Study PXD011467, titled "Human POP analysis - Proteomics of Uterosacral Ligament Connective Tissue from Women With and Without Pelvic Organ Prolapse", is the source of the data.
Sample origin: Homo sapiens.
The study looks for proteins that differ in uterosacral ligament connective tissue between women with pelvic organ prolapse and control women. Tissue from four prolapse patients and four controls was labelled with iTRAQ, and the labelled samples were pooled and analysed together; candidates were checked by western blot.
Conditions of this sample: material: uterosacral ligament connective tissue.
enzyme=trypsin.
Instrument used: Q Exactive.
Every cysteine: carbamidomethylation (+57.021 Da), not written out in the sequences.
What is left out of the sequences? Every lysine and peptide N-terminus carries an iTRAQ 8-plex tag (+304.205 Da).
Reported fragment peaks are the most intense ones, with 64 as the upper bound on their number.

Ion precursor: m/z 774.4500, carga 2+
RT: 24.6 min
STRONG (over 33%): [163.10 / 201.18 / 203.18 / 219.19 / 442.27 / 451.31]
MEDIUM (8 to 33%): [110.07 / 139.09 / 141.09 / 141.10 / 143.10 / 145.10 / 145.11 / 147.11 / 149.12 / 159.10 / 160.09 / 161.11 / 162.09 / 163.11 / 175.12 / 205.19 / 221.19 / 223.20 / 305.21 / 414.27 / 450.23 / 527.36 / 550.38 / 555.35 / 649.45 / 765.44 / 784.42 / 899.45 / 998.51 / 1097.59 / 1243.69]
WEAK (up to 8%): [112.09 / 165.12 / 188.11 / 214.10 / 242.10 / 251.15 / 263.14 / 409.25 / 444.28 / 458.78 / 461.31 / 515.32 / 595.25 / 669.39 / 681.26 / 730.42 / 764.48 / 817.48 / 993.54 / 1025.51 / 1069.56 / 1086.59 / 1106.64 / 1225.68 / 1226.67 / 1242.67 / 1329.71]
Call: HLNDDVVK - 99%
Mods: only the fixed ones
Calculated mass: 1546.8929 Da
Mass error: -4.8 ppm
Bond coverage: 7 of 7
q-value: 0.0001
Protein: Caveolin-1 (CAV1, Q03135)
Location: 58-65
Species: Homo sapiens
Precursor neutral mass: 1546.885 Da
Fragment assignments:
451.31 → y1
550.38 → y2
649.45 → y3
764.48 → y4
993.54 → y6
1106.64 → y7
442.27 → b1
555.35 → b2
669.39 → b3
784.42 → b4
899.45 → b5
450.23 → b5++
998.51 → b6
1097.59 → b7
414.27 → a1
527.36 → a2
765.44 → parent-H2O++
110.07 → immonium H
305.21 → tag ion